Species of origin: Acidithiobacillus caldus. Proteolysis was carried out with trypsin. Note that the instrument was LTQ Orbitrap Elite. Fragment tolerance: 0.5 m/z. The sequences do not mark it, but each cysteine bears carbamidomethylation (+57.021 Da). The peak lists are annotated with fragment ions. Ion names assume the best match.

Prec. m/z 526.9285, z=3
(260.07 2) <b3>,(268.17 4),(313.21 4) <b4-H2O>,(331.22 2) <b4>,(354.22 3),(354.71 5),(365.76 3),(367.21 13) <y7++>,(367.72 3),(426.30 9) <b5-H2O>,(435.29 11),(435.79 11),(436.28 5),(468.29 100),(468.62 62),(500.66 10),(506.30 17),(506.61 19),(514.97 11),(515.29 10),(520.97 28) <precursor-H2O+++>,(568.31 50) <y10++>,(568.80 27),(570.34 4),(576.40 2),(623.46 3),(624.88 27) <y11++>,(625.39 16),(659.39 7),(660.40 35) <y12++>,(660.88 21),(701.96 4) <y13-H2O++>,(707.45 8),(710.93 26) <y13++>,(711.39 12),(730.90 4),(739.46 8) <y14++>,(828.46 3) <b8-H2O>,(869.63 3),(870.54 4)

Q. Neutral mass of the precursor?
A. From (m/z − 1.00728) × 3 we get 1577.764 Da.

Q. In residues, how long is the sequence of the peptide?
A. Number of residues: 15.

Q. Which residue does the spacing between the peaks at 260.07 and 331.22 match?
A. The spacing of 71.15 matches alanine (A), whose residue mass is 71.04.

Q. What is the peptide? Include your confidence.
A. TGTALWTDNMGRGAK
Posterior probability: 99%

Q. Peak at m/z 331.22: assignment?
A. Ion b4 is the peak at m/z 331.22: the first 4 residues (TGTA), charge 1+.

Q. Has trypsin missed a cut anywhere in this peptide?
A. Yes; the enzyme missed 1, after R12.

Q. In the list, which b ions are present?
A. b3 and b4.

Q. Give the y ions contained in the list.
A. y7, y10, y11, y12, y13 and y14.